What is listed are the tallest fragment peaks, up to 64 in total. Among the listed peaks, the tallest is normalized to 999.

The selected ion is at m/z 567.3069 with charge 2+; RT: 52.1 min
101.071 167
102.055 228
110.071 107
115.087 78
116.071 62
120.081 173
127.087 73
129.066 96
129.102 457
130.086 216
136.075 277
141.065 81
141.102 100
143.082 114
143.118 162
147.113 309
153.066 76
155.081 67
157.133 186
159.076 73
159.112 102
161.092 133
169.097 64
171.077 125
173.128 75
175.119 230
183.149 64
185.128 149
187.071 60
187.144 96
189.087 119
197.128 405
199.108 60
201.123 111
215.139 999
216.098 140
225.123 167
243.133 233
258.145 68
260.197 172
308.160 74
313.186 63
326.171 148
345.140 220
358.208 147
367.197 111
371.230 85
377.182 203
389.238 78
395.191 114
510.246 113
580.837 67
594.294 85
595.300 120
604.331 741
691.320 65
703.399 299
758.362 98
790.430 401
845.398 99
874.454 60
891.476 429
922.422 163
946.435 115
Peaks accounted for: y1 147.11 | y2 260.20 | y3 389.24 | y5 604.33 | y6 703.40 | y7 790.43 | y8 891.48 | b2 243.13 | y1-H2O 129.10 | y1-NH3 130.09 | y3-H2O 371.23 | y8-NH3 874.45 | b2-H2O 225.12 | b3-H2O 326.17 | a1 102.06 | a2 215.14 | internal TS-CO 161.09 | internal TS-H2O 171.08 | internal TS 189.09 | internal SQ 216.10 | internal SQE 345.14 | imm. Q 101.07
Candidate: ELTSVSQELK - 0.99
Modifications: none | Formula: C48H84N12O19 | Protein match: Uncharacterized protein (D9Q98_007967, A0A9D4YTW5) | Protein positions: 119-128 | Protein's organism: Chlorella vulgaris

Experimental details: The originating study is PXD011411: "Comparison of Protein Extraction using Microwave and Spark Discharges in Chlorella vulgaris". Species sampled: Chlorella vulgaris. Experimental condition: material: whole cells; treatment: spark discharge; extract: pellet; time: directly processed. Peptides were produced with trypsin as the protease. Instrument used: Q Exactive. Fragmentation used: HCD.